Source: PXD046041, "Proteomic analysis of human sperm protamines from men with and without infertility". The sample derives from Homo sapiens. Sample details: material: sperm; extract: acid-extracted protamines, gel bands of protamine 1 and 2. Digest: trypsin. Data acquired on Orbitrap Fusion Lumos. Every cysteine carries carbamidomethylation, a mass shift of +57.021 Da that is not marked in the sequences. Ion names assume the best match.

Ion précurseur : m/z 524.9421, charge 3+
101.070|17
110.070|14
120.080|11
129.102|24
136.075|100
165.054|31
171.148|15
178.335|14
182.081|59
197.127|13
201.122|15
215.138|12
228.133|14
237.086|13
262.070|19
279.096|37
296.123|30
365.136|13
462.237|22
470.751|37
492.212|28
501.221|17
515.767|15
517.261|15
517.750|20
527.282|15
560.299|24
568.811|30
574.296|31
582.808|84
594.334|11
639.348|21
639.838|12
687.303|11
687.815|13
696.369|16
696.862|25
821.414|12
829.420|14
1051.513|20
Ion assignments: Imm-Y at 136.075 | b11²⁺ at 582.808 | y1 at 182.081 | y2-NH3 at 279.096 | b11-NH3²⁺ at 574.296 | y2 at 296.123 | b9²⁺ at 462.237 | b12²⁺ at 639.348 | b10 at 1051.513 | b10-NH3²⁺ at 517.750 | Imm-Q at 101.070 | b13²⁺ at 696.369 | b10-H2O²⁺ at 517.261 | Imm-H at 110.070 | internal-LN at 228.133 | b5 at 594.334
Best hit: SKQHLGGSQQLLNY (fairly confident, 90%)
Modifications: none | Theoretical neutral mass: 1571.8056 Da | Precursor mass error: -0.7 ppm | Matched intensity: 54% | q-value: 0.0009 | Source protein: Semenogelin-2 (SEMG2, Q02383) | Location: 96-109 | Organism: Homo sapiens | Residues whose order the peaks leave open: S1-L5, G6-Q9